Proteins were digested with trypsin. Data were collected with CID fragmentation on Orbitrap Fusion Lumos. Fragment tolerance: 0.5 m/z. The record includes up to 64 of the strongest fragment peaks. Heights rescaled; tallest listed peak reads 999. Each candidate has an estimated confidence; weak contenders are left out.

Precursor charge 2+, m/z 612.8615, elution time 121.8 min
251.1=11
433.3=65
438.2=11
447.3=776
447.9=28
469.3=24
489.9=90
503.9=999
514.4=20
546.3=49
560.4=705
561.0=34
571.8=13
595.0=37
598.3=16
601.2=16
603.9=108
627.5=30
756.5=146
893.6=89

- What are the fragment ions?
  b6^2+ at 447.3; y4 at 469.3; b7^2+ at 503.9; b3 at 514.4; b8^2+ at 560.4; prec-H2O^2+ at 603.9; b4 at 627.5; b5 at 756.5; b6 at 893.6

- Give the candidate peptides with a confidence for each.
  [+229.1629]-QGVLEHILS
Confidence in the match: 0.99
Alternatives: nothing close